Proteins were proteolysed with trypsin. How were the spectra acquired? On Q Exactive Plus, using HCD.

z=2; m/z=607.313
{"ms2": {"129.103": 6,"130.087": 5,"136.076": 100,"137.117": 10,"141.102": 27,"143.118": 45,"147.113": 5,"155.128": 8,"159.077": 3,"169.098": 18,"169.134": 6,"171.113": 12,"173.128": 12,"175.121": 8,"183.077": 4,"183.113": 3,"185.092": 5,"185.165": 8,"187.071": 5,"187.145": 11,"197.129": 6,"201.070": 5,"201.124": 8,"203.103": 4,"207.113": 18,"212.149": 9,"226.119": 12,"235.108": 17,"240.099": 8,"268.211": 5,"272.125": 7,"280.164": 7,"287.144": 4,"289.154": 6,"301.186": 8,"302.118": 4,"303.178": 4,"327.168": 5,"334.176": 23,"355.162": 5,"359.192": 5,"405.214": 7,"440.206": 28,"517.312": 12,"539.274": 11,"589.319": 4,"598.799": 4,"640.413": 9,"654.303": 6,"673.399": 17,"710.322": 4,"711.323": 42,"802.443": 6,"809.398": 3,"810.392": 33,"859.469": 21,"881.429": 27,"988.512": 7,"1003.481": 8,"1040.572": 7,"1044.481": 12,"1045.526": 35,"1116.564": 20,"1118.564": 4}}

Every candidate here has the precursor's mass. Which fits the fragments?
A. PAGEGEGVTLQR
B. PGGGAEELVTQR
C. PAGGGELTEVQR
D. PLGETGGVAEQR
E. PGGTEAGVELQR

The peptide is PAGEGEGVTLQR (A). Matched fragment ions of the b and y series: 12 for A, 5 for B, 7 for C, 4 for D and 3 for E.

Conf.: confident
Peak labels: a2 at 141.102, b2 at 169.098, y1 at 175.121, b3 at 226.119, y2 at 303.178, a4 at 327.168, b4 at 355.162, y4 at 517.312, parent-NH3++ at 598.799, y6 at 673.399, y7 at 802.443, y8 at 859.469, y9 at 988.512, y10 at 1045.526, y11 at 1116.564